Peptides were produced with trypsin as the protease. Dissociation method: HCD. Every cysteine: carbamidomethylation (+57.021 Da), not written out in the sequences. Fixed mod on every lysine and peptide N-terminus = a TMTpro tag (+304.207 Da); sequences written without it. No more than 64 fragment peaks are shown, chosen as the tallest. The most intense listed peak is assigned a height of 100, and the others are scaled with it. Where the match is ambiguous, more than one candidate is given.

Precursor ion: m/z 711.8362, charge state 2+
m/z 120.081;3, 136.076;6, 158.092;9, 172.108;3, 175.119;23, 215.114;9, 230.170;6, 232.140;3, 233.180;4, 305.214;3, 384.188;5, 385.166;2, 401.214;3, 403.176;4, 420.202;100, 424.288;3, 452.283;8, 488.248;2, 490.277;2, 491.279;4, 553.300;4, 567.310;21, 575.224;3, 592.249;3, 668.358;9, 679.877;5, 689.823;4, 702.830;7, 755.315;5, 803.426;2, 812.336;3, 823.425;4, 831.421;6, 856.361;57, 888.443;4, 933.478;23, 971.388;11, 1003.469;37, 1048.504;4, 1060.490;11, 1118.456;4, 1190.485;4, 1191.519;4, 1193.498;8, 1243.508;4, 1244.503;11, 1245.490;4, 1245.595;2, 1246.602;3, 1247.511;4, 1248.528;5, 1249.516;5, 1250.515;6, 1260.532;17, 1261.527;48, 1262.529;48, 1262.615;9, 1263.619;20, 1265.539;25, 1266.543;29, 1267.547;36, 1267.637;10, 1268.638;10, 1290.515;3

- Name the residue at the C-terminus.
  That is arginine (R).

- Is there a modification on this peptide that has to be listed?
  No.

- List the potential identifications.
  FDTYGDGMGR (confidence 0.99)

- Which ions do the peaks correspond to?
  420.202 [y4], 856.361 [y8], 1003.469 [b6], 175.119 [y1], 567.310 [b2], 971.388 [y9], 1060.490 [b7], 215.114 [y2-NH3], 158.092 [y1-NH3], 668.358 [b3], 452.283 [b1], 702.830 [p-H2O++], 831.421 [b4], 136.076 [imm(Y)], 755.315 [y7], 403.176 [y4-NH3], 888.443 [b5], 305.214 [whole tag], 592.249 [y6], 424.288 [a1], 232.140 [y2], 120.081 [imm(F)], 575.224 [y6-NH3], 803.426 [a4]
Likely also present: ADFQGISPER, 2+, precursor 712.38. Ions: 401.214 [y3], 488.248 [y4], 491.279 [b2], 823.425 [b5], 933.478 [y8], 1048.504 [y9]